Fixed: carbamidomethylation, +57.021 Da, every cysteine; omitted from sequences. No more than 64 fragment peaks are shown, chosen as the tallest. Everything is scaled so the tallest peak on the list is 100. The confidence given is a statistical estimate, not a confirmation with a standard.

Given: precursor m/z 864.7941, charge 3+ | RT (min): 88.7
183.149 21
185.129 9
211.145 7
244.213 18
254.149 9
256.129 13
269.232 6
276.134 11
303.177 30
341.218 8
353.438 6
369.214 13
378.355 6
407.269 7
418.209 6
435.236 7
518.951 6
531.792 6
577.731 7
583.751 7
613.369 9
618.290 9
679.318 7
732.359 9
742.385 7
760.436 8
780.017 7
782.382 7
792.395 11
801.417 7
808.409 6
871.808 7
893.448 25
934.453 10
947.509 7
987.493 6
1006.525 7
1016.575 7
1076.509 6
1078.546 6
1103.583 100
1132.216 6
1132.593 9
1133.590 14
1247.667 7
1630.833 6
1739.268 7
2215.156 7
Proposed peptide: AISISNYAVTLENIPITLNFDQR (prob. 90%)
Chemical formula: C116H186N30O37
Theoretical neutral mass: 2591.3595 Da
Matched intensity: 46%
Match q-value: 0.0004
From protein: Antigenic protein P1 (EHI_015380, P20302)
Order not fixed by the main ion series: A1-I2, S3-I14, N19-F20, Q22-R23
Peak identities: 303.18 (y2) | 418.21 (y3) | 679.32 (y5) | 792.40 (y6) | 893.45 (y7) | 1006.53 (y8) | 1103.58 (y9) | 185.13 (b2) | 254.15 (b3-18) | 732.36 (b7-17) | 183.15 (int IP-28) | 211.15 (int IP)

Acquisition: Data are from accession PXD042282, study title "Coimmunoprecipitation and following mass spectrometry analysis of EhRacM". The sample is from Entamoeba histolytica HM-1:IMSS. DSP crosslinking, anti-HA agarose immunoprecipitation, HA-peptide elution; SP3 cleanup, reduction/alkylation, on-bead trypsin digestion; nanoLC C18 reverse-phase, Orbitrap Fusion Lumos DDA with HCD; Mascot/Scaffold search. Conditions of this sample: strain: HM-1:IMSS; material: trophozoites; genotype: HA-EhRacM overexpression; treatment: DSP crosslinking; medium: BIS medium; extract: anti-HA co-immunoprecipitation eluate. Protease used: trypsin. Which instrument? Orbitrap Fusion Lumos.